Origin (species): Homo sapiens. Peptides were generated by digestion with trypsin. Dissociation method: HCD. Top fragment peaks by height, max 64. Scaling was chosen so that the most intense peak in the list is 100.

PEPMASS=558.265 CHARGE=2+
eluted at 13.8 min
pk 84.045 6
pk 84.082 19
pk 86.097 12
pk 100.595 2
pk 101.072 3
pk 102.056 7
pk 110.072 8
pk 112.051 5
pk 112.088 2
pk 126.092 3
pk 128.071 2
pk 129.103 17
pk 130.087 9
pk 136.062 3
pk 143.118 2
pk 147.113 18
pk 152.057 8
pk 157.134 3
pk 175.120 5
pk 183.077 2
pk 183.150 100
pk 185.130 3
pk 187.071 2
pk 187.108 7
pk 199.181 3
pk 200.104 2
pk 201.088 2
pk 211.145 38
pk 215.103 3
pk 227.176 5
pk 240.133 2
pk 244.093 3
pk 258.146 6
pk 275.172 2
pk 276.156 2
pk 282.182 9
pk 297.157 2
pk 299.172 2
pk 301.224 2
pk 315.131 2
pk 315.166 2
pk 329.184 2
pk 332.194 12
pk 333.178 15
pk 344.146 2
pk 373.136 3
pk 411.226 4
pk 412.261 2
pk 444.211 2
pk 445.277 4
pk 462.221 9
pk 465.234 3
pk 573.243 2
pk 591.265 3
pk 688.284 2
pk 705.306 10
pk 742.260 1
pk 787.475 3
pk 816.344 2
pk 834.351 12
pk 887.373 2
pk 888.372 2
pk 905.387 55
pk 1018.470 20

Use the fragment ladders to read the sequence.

Precursor m/z = 558.265, charge = 2+, neutral mass = 1114.515 Da.

y ladder (C-terminus first), start = water + proton (19.018):
y1 147.113: +128.095 = K
y2 276.156: +129.043 = E
y3 333.178: +57.022 = G
y4 462.221: +129.043 = E
y5 591.265: +129.044 = E
y6 705.306: +114.041 = N
y7 834.351: +129.045 = E
y8 905.387: +71.036 = A
y9 1018.470: +113.083 = L/I
End of the y ladder to MH+: 97.05 = P

b ladder, starting at 1.007 for a proton, read from the N-terminus:
b2 211.145: +210.138 = possibly L/I + P
b3 282.182: +71.037 = A
b4 411.226: +129.044 = E

The peptide PLAENEEGEK is the match, with a theoretical mass of 1114.514 Da. The steps do not tell L from I, so the letters chosen there are not shown by the ladders.

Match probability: 99%
What each peak is:
84.045,immonium E-H2O
84.082,immonium K-NH3
86.097,immonium L/I
102.056,immonium E
129.103,y1-H2O
130.087,y1-NH3
147.113,y1
157.134,internal-LA-CO
183.077,internal-AE-H2O
183.150,a2
185.130,internal-LA
187.071,internal-EG
201.088,internal-AE
211.145,b2
244.093,internal-EN
258.146,y2-H2O
276.156,y2
282.182,b3
315.131,internal-AEN
315.166,y3-H2O
333.178,y3
373.136,internal-ENE
411.226,b4
444.211,y4-H2O
462.221,y4
591.265,y5
688.284,y6-NH3
705.306,y6
816.344,y7-H2O
834.351,y7
887.373,y8-H2O
888.372,y8-H2O 13C
905.387,y8
1018.470,y9